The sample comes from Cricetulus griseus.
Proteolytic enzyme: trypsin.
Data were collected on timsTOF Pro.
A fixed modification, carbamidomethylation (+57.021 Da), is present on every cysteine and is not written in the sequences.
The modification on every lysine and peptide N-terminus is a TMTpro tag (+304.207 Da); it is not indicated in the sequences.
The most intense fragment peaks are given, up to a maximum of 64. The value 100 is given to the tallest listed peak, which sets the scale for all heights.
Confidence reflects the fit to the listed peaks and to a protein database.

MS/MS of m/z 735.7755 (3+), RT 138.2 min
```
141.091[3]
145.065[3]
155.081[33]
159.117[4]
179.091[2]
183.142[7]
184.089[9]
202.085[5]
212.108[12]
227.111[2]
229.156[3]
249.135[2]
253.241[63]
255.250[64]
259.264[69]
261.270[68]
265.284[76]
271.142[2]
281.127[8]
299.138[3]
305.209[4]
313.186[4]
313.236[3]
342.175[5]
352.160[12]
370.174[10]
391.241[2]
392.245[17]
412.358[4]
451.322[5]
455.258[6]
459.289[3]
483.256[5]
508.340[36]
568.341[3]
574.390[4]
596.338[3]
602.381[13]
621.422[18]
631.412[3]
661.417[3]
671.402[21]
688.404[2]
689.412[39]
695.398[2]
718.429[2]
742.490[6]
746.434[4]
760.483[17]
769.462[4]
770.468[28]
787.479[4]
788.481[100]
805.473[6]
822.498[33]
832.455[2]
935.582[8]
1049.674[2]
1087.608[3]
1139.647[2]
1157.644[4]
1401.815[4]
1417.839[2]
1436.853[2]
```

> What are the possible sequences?
SPISVPGGSALISNLGK
Match confidence: confident

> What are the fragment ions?
451.322 y(1), 508.340 y(2), 621.422 y(3), 822.498 y(5), 935.582 y(6), 1417.839 y(12), 392.245 b(1), 602.381 b(3), 689.412 b(4), 788.481 b(5), 1157.644 b(10), 805.473 y(5)-NH3, 459.289 y(6)-H2O^2, 671.402 b(4)-H2O, 770.468 b(5)-H2O, 574.390 a(3), 661.417 a(4), 760.483 a(5), 370.174 internal-PGGSA, 483.256 internal-PGGSAL